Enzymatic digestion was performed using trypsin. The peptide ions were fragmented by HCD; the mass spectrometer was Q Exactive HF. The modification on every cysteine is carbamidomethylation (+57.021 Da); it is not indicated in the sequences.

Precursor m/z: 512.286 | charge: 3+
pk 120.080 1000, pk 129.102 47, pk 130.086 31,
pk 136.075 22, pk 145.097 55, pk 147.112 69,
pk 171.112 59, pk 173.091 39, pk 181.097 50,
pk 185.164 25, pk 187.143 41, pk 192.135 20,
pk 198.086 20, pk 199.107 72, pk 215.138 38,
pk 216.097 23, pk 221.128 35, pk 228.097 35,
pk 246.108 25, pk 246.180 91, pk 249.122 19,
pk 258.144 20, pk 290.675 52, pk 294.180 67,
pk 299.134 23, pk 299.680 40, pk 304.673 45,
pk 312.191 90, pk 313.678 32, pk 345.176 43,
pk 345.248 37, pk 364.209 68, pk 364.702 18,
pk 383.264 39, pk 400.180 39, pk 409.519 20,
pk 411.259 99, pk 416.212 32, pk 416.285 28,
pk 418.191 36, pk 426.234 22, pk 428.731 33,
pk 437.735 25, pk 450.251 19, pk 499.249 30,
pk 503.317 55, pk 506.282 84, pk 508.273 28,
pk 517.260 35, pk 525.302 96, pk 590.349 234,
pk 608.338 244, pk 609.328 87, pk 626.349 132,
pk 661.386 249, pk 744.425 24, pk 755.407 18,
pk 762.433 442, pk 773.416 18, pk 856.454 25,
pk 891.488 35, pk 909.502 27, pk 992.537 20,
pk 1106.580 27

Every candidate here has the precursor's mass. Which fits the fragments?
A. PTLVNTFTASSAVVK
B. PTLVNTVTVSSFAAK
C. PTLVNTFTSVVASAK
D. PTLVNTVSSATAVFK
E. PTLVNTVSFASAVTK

Option A, PTLVNTFTASSAVVK.

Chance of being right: 99%
Labelled peaks:
y1	147.112
y2	246.180
y3	345.248
y4	416.285
y5	503.317
y6	590.349
y7	661.386
y8	762.433
y9	909.502
b2	199.107
b3	312.191
b4	411.259
b5	525.302
b6	626.349
b7	773.416
y1-H2O	129.102
y1-NH3	130.086
y8-H2O	744.425
y9-H2O	891.488
y10-H2O	992.537
y11-H2O	1106.580
b2-H2O	181.097
b3-H2O	294.180
b5-NH3	508.273
b6-H2O	608.338
b6-NH3	609.328
b7-H2O	755.407
b8-H2O	856.454
a2	171.112
a4	383.264
p-H2O^3	506.282
TA-CO internal	145.097
TA internal	173.091
TL-CO internal	187.143
NT-H2O internal	198.086
TL internal	215.138
NT internal	216.097
TF-CO internal	221.128
ASS-H2O internal	228.097
ASS internal	246.108
TF internal	249.122
SAV internal	258.144
SSAV internal	345.176
F immonium	120.080